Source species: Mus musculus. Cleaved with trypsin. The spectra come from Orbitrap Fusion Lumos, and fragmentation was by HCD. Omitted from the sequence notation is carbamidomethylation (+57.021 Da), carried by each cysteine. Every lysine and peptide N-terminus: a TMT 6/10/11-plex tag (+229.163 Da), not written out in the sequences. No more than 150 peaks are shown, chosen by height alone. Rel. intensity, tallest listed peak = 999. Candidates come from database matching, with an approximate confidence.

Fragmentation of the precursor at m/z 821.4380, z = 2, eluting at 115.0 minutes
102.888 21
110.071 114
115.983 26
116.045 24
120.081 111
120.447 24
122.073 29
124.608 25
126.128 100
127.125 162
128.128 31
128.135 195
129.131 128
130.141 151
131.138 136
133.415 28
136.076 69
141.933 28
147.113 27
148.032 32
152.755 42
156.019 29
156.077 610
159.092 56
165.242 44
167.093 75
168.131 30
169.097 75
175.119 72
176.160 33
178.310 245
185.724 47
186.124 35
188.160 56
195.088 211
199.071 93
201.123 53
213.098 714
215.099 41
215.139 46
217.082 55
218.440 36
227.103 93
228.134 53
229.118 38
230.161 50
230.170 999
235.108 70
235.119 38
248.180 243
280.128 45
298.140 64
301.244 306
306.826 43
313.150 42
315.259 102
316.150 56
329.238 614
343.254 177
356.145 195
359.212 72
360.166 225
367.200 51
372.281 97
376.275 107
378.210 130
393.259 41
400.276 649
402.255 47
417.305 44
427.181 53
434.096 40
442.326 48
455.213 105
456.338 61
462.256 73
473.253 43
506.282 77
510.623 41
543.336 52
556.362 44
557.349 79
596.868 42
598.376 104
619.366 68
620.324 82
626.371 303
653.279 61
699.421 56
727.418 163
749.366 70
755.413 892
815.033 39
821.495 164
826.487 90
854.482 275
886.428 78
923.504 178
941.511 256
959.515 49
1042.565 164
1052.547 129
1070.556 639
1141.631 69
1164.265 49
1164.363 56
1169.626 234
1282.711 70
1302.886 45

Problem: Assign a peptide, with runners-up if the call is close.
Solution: VAPEEVSEVIFGH
Probability: 0.99

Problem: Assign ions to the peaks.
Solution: 110.07: imm(H); 120.08: imm(F); 126.13: reporter ion; 127.13: reporter ion; 128.13: reporter ion; 128.14: reporter ion; 129.13: reporter ion; 130.14: reporter ion; 131.14: reporter ion; 156.08: y1; 169.10: internal AP; 195.09: y2-H2O; 199.07: internal SE-H2O; 201.12: internal EV-CO; 213.10: y2; 217.08: internal SE; 227.10: internal PE; 229.12: internal EV; 230.17: intact tag; 280.13: internal APE-H2O; 298.14: internal APE; 301.24: a1; 316.15: internal EVS; 329.24: b1; 356.15: internal PEE; 360.17: y3; 372.28: a2; 400.28: b2; 427.18: internal APEE; 455.21: internal PEEV; 473.25: y4; 598.38: a4; 626.37: b4; 727.42: a5; 755.41: b5; 826.49: a6; 854.48: b6; 923.50: b7-H2O; 941.51: b7; 1042.57: a8; 1052.55: b8-H2O; 1070.56: b8; 1141.63: a9; 1169.63: b9; 1282.71: b10

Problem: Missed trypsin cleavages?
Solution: Zero missed sites.

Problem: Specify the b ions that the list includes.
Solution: b1, b2, b4, b5, b6, b7, b8, b9 and b10.

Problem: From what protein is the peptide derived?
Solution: Acetyl-CoA acetyltransferase, cytosolic (Acat2, Q8CAY6), residues 47 to 59; the same sequence is also encoded elsewhere (other genes: 1).